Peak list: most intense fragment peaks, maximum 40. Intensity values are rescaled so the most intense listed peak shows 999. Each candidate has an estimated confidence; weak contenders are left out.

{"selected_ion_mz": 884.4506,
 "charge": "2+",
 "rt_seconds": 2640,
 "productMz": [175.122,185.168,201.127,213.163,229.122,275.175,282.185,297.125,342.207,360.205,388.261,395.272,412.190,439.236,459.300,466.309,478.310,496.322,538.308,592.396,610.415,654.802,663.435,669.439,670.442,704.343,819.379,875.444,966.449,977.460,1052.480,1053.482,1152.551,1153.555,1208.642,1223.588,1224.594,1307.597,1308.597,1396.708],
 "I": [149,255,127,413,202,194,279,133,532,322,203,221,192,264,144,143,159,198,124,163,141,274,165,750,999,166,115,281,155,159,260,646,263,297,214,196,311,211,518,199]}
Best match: QSGVGMTEQQLAVTYR (high)
PTMs: none
Elemental formula: C74H122N22O26S
Precursor error: +13.9 ppm
Matched intensity: 13%
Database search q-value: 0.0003
Taxon: Brochothrix thermosphacta
Fragment ions:
875.444,prec-H2O++
439.236,y3
1208.642,y10
1396.708,y12
412.190,b5-NH3
175.122,y1
538.308,y4

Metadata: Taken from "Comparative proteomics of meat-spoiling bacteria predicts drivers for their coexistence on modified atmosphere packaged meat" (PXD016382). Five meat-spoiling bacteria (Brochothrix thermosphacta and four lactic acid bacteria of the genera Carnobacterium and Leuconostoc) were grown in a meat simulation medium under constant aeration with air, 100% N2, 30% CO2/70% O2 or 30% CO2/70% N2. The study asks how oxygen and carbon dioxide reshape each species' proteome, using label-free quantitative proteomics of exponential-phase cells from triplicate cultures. Conditions of this sample: material: bacterial cells; medium: meat simulation medium; time: exponential growth phase. Cleavage enzyme: trypsin. Spectra were recorded on Q Exactive HF-X using HCD fragmentation.